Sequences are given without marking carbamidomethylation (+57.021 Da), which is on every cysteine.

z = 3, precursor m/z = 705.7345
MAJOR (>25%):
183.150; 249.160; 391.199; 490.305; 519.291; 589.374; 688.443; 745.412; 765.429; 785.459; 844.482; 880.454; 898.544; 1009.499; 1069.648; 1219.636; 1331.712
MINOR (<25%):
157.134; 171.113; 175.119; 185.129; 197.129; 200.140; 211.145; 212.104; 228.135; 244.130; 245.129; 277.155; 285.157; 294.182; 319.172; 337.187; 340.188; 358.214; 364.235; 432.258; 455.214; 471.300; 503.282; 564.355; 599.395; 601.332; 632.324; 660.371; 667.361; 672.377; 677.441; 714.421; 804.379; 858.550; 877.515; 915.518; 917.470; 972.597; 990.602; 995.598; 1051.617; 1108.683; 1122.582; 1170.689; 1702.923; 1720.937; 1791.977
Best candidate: YINIGVAVDTPNGLVVPVFK
Estimated probability: 99%
Runners-up: nothing close
Modified residues: none
Chemical formula: C100H159N23O27
Monoisotopic mass: 2114.1776 Da
Precursor mass error: +1.9 ppm
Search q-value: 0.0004
Neutral mass: 2114.182 Da
What each peak is: 294.182 = y2+ +FK, 197.129 = y3++ +V, 490.305 = y4+ +P, 589.374 = y5+ +V, 688.443 = y6+ +V, 858.550 = y8+ +GL, 972.597 = y9+ +N, 1069.648 = y10+ +P, 1170.689 = y11+ +T, 277.155 = b2+ +YI, 391.199 = b3+ +N, 660.371 = b6+ +IGV, 249.160 = a2+, 228.135 = internal-GVA, 285.157 = internal-NIG

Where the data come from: Sample organism: Enterobacter cloacae. Cells treated overnight with probe plus NV716 were bead-lysed, clicked to desthiobiotin-PEG3-azide and enriched on streptavidin. Proteins ran briefly into a NuPAGE gel and were trypsin digested. LC-MS/MS ran on a Q Exactive Plus with HCD, label-free quantification. Conditions of this sample: strain: ATCC 23355; material: cell lysate; extract: streptavidin enrichment of click-labelled proteins. Proteolysis: trypsin. Instrument of acquisition: Q Exactive Plus. These are deconvoluted peaks, so an ion of higher charge, the precursor included, can appear at its 1+ m/z.